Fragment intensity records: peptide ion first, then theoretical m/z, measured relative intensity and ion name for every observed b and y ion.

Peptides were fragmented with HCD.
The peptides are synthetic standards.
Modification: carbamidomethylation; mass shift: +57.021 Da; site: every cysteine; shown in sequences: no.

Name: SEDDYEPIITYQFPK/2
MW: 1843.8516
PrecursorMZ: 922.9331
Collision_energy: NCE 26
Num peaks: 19
217.08 10 b2
244.17 8 y2
332.11 5 b3
391.23 4 y3
447.14 13 b4
519.29 4 y4
553.82 5 y9²⁺
610.20 8 b5
682.36 8 y5
739.24 9 b6
783.40 19 y6
896.49 10 y7
1009.57 3 y8
1062.46 2 b9
1106.62 100 y9
1235.67 17 y10
1398.73 7 y11
1513.76 2 y12
1628.78 4 y13

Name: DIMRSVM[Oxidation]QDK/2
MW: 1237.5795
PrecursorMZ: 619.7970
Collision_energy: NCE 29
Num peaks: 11
147.11 100 y1
229.12 44 b2
262.14 56 y2
390.20 22 y3
505.74 22 y8²⁺
562.28 67 y9²⁺
702.36 56 b6
849.40 56 b7
977.45 33 b8
1010.48 22 y8
1092.48 78 b9

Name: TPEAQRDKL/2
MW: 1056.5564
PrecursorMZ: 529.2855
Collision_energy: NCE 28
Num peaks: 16
199.11 15 b2
260.20 6 y2
328.15 9 b3
399.19 4 b4
430.24 18 y7²⁺
463.74 43 b8²⁺
478.76 100 y8²⁺
527.25 2 b5
531.32 6 y4
659.38 12 y5
683.35 2 b6
730.42 28 y6
798.37 7 b7
859.46 32 y7
926.47 2 b8
956.52 6 y8

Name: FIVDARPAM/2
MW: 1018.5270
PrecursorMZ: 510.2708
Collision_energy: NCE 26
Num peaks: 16
150.06 3 y1
261.16 39 b2
318.15 2 y3
360.23 4 b3
380.19 4 y7²⁺
400.23 4 b7²⁺
436.74 2 y8²⁺
474.25 3 y4
475.26 3 b4
545.29 18 y5
546.29 3 b5
660.31 32 y6
702.39 4 b6
759.38 100 y7
870.48 2 b8
872.47 4 y8

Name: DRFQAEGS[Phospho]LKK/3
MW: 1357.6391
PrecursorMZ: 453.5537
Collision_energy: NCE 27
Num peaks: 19
147.11 10 y1
194.65 1 y3²⁺
272.14 16 b2
274.13 41 b4²⁺
275.21 9 y2
306.66 2 y5²⁺
309.65 15 b5²⁺
374.17 3 b6²⁺
388.29 4 y3
406.70 2 y7²⁺
419.20 36 b3
547.26 100 b4
555.29 2 y4
612.31 15 y5
618.30 76 b5
741.35 11 y6
747.34 14 b6
804.36 2 b7
812.39 11 y7

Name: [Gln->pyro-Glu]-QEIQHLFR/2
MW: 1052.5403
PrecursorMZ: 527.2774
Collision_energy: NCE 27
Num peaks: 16
175.12 23 y1
241.08 4 b2
286.67 21 y4²⁺
322.19 57 y2
350.70 21 y5²⁺
354.17 19 b3
407.24 30 y6²⁺
435.27 60 y3
471.76 1 y7²⁺
482.22 5 b4
572.33 100 y4
619.28 34 b5
700.39 26 y5
732.37 19 b6
813.47 3 y6
879.44 8 b7

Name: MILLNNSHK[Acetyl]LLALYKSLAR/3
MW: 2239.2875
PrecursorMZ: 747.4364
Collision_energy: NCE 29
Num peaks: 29
175.12 3 y1
245.13 58 b2
358.22 28 b3
369.22 3 y6²⁺
425.76 6 y7²⁺
446.27 13 y4
461.28 4 y8²⁺
517.82 2 y9²⁺
547.29 5 b9²⁺
574.37 11 y5
585.34 2 b5
660.38 8 b11²⁺
695.90 7 b12²⁺
727.95 8 y12²⁺
737.43 24 y6
771.46 15 y13²⁺
828.48 22 y14²⁺
850.51 16 y7
885.50 60 y15²⁺
921.55 20 y8
942.05 63 y16²⁺
998.59 100 y17²⁺
1033.60 3 b18²⁺
1034.64 12 y9
1055.13 9 y18²⁺
1093.58 6 b9
1147.72 9 y10
1206.67 6 b10
1319.75 3 b11